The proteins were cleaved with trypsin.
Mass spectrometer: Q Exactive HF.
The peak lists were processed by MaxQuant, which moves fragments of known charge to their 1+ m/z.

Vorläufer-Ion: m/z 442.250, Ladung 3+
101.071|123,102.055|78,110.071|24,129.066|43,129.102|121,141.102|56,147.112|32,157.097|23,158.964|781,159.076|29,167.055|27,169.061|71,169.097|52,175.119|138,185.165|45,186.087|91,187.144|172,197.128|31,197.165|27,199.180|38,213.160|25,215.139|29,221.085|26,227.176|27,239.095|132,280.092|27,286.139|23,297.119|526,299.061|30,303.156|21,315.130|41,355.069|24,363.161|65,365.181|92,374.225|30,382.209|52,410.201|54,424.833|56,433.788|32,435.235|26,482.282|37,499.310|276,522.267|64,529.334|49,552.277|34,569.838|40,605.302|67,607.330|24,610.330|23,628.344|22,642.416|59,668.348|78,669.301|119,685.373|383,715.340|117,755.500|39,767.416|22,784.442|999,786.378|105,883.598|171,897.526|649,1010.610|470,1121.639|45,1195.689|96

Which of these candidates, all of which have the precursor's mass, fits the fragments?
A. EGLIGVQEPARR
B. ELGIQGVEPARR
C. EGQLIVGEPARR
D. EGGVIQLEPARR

C (EGQLIVGEPARR).

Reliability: near certain, 99%
Fragment assignments:
| m/z | ion |
|---|---|
| 175.119 | y1 |
| 499.310 | y4 |
| 685.373 | y6 |
| 784.442 | y7 |
| 897.526 | y8 |
| 1010.610 | y9 |
| 569.838 | y10++ |
| 1195.689 | y11 |
| 315.130 | b3 |
| 482.282 | y4-NH3 |
| 668.348 | y6-NH3 |
| 767.416 | y7-NH3 |
| 1121.639 | y10-NH3 |
| 169.061 | b2-H2O |
| 297.119 | b3-H2O |
| 410.201 | b4-H2O |
| 102.055 | a1 |
| 159.076 | a2 |
| 129.102 | int VG-CO |
| 141.102 | int PA-CO |
| 157.097 | int VG |
| 169.097 | int PA |
| 185.165 | int IV-CO |
| 186.087 | int GQ |
| 199.180 | int LI-CO |
| 213.160 | int IV |
| 227.176 | int LI |
| 286.139 | int VGE |
| 101.071 | immonium Q |